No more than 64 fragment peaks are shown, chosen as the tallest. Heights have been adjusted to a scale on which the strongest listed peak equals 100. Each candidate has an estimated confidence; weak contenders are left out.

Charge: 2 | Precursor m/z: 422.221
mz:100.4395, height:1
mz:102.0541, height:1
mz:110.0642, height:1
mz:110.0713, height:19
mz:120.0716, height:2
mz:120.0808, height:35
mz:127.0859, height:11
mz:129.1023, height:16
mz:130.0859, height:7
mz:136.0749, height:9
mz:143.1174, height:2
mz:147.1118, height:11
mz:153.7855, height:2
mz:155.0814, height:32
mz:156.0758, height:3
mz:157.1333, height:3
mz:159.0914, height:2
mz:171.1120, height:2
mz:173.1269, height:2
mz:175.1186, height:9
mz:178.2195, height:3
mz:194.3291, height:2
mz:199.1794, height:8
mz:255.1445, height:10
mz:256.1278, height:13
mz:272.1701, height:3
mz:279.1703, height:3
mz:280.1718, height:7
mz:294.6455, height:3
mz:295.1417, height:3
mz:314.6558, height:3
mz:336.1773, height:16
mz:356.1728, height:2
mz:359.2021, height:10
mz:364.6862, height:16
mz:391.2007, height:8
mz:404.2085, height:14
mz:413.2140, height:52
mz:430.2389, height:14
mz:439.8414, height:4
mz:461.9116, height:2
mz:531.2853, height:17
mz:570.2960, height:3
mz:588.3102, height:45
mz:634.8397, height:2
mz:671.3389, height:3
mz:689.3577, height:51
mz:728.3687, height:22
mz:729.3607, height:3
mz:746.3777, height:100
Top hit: PGTGTASPR
Estimated confidence: high, 99%
Chemical formula: C34H58N12O13
Theoretical neutral mass: 842.4246 Da
Explained intensity: 71%
Stretches of unproven order: none
Peaks accounted for:
ion	m/z
a2	127.0859
b2	155.0814
y1	175.1186
y2-NH3	255.1445
b3	256.1278
y2	272.1701
b4-H2O	295.1417
y7-H2O++	336.1773
y3	359.2021
y8-H2O++	364.6862
prec-H2O++	413.2140
y4	430.2389
y5	531.2853
y6-H2O	570.2960
y6	588.3102
y7-H2O	671.3389
y7	689.3577
y8-H2O	728.3687
y8-NH3	729.3607
y8	746.3777

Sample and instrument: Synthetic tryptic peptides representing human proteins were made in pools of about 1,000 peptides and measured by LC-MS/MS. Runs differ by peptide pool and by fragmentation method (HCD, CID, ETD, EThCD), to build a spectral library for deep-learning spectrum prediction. Conditions of this sample: run type: standard; material: synthetic tryptic peptide pool. The measurements used Orbitrap Fusion ETD as the mass spectrometer and HCD for fragmentation. These are synthetic peptides, not a digest.